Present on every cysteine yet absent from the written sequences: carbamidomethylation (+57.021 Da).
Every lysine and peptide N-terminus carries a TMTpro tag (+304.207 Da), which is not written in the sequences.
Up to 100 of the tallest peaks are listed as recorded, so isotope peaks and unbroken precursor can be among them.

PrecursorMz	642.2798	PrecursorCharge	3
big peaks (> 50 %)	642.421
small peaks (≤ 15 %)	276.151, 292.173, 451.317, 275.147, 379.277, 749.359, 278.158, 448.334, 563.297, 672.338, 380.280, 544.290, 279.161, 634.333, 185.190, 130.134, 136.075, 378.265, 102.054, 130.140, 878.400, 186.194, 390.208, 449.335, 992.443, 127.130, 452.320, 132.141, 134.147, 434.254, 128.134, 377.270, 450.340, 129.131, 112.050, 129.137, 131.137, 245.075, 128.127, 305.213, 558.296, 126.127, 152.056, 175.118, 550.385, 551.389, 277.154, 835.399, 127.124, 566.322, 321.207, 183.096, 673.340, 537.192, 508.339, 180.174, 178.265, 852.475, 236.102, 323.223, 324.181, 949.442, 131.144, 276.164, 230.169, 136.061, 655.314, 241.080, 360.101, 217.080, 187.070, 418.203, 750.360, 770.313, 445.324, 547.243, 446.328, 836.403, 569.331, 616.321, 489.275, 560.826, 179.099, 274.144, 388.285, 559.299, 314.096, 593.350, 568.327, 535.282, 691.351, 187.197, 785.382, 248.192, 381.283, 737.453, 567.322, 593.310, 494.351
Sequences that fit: {"EEADENYNS(+79.97)VNTR": "99%"}
Explained intensity: 10%
Bond coverage: 11 of 12
Precursor neutral mass: 1923.818 Da
Ions assigned:
m/z 102.05: immonium E
m/z 126.13: tag reporter
m/z 127.12: tag reporter
m/z 127.13: tag reporter
m/z 128.13: tag reporter
m/z 128.13: tag reporter
m/z 129.13: tag reporter
m/z 129.14: tag reporter
m/z 130.13: tag reporter
m/z 130.14: tag reporter
m/z 131.14: tag reporter
m/z 131.14: tag reporter
m/z 132.14: tag reporter
m/z 134.15: tag reporter
m/z 136.08: immonium Y
m/z 175.12: y1
m/z 276.16: y2
m/z 305.21: whole tag
m/z 390.21: y3
m/z 418.20: y7-H3PO4++
m/z 434.25: b1
m/z 489.28: y4
m/z 558.30: y5-H3PO4
m/z 559.30: y5-H3PO4 isotope
m/z 563.30: b2
m/z 616.32: b3-H2O
m/z 634.33: b3
m/z 672.34: y6-H3PO4
m/z 673.34: y6-H3PO4 isotope
m/z 749.36: b4
m/z 750.36: b4 isotope
m/z 770.31: y6
m/z 835.40: y7-H3PO4
m/z 836.40: y7-H3PO4 isotope
m/z 878.40: b5
m/z 949.44: y8-H3PO4
m/z 992.44: b6

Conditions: Recorded for this sample: fraction: 1. The enzyme used for digestion was trypsin. Precursors were fragmented using HCD.